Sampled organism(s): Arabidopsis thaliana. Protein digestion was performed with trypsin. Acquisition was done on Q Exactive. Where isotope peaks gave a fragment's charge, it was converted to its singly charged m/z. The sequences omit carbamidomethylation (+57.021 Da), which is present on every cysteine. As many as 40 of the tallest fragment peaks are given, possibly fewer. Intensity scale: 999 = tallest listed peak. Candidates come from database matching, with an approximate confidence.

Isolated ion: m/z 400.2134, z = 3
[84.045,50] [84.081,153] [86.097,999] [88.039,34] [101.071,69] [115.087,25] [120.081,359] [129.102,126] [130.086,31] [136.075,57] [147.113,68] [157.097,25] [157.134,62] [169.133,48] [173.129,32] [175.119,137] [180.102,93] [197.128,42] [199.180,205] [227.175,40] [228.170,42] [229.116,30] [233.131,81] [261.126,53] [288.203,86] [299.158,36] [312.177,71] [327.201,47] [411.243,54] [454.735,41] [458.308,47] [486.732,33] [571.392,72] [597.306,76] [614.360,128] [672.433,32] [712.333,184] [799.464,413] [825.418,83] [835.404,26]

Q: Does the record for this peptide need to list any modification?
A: Yes, the peptide has oxidation on M3.

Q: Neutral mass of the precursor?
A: 1197.618 Da, calculated as (m/z − 1.00728) × 3.

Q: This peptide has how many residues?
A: A total of 10 residues.

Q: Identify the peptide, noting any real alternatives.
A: LLM[Oxidation]LDGEVHR (0.99)

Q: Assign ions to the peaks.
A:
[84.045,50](imm E-H2O) [84.081,153](?) [86.097,999](imm L/I) [88.039,34](imm D) [101.071,69](?) [115.087,25](?) [120.081,359](?) [129.102,126](?) [130.086,31](?) [136.075,57](?) [147.113,68](?) [157.097,25](?) [157.134,62](?) [169.133,48](?) [173.129,32](?) [175.119,137](y1) [180.102,93](?) [197.128,42](?) [199.180,205](a2) [227.175,40](b2) [228.170,42](?) [229.116,30](int LD) [233.131,81](int LM[Oxidation]-CO) [261.126,53](int LM[Oxidation]) [288.203,86](?) [299.158,36](y5++) [312.177,71](y2) [327.201,47](?) [411.243,54](y3) [454.735,41](?) [458.308,47](?) [486.732,33](y8++) [571.392,72](?) [597.306,76](y5) [614.360,128](?) [672.433,32](?) [712.333,184](y6) [799.464,413](?) [825.418,83](y7) [835.404,26](?)

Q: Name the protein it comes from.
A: DNA repair protein recA homolog 1, chloroplastic (RECA, Q39199), residues 403 to 412; it is shared, with other genes numbering 2.

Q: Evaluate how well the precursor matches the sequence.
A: m/z (calc) = 400.2131; error = +0.6 ppm.